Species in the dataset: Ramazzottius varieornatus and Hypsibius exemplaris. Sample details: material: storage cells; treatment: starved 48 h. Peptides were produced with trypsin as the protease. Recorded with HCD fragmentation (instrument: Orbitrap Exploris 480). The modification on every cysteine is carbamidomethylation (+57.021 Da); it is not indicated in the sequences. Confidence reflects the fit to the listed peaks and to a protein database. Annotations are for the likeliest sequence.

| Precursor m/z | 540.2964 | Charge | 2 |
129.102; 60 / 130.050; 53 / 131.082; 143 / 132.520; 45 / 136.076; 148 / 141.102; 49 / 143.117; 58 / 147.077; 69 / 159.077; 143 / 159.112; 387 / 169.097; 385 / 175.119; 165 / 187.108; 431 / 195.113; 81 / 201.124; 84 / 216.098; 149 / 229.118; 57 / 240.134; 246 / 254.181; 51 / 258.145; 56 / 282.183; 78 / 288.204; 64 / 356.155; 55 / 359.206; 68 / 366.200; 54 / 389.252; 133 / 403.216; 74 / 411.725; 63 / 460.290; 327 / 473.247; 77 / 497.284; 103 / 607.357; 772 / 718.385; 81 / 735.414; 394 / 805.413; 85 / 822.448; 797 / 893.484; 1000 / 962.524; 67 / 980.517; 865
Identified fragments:
y1+: 175.12
y2+: 288.20
y3+: 389.25
y4+: 460.29
y5+: 607.36
y6+: 735.41
y7+: 822.45
y7++: 411.73
y8+: 893.48
y9+: 980.52
b2+: 187.11
b3+: 258.15
y6-NH3+: 718.39
y6-H2O++: 359.21
y7-NH3+: 805.41
y7-NH3++: 403.22
b2-H2O+: 169.10
b3-H2O+: 240.13
a2+: 159.11
internal SA-CO: 131.08
internal SA: 159.08
internal SQ: 216.10
Potential peptides:
* VSASQFATIR | 99%
Modifications: none | Theoretical neutral mass: 1078.5771 Da | Error: +1.1 ppm | Explained intensity: 85% | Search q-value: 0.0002 | Source protein: Laminin subunit alpha (RvY_12864-1, A0A1D1VTH3) | Residues: 2128-2137 | Taxon: Ramazzottius varieornatus | Order not shown by the fragments: none